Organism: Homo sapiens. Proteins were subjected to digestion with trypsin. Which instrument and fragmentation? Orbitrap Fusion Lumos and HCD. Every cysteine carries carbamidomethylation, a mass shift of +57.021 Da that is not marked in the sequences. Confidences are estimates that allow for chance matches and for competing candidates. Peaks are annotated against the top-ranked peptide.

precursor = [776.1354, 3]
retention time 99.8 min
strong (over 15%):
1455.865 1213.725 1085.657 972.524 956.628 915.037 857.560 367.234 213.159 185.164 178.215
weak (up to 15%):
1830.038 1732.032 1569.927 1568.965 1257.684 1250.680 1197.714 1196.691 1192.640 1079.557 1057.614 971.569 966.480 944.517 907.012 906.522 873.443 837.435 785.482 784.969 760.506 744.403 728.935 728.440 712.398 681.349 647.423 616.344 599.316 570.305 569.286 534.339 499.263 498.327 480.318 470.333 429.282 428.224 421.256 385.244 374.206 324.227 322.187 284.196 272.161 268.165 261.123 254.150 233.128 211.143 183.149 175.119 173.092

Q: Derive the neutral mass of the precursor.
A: 2325.384 Da. Working: subtract the proton mass 1.00728 from the m/z, then multiply by 3.

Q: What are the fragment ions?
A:
175.12	y1
322.19	y2
421.26	y3
534.34	y4
647.42	y5
760.51	y6
857.56	y7
429.28	y7++
956.63	y8
1213.73	y10
1455.87	y11
728.44	y11++
915.04	y14++
971.57	y15++
1057.61	y17++
213.16	b2
284.20	b3
385.24	b4
498.33	b5
1196.69	y10-NH3
906.52	y14-NH3++
367.23	b4-H2O
480.32	b5-H2O
185.16	a2
470.33	a5
173.09	AT internal
183.15	LP-CO internal
211.14	LP internal
233.13	PY-CO internal
254.15	VAT-H2O internal
261.12	PY internal
272.16	VAT internal
324.23	PII internal
374.21	LPY internal
599.32	K[+114.0429]QEV internal
616.34	PYIK[+114.0429] internal
744.40	PYIK[+114.0429]Q internal
873.44	PYIK[+114.0429]QE internal
728.94	y11++ isotope

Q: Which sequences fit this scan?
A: {"IVATLPYIK[+114.0429]QEVPIIIVFR": "99%"}

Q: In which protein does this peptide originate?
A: DNA-directed RNA polymerase II subunit RPB2 (POLR2B, P30876), residues 256 to 274.

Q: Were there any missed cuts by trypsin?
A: Zero.

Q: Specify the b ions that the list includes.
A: b2, b3, b4 and b5.

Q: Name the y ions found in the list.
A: y1, y2, y3, y4, y5, y6, y7, y8, y10, y11, y14, y15 and y17.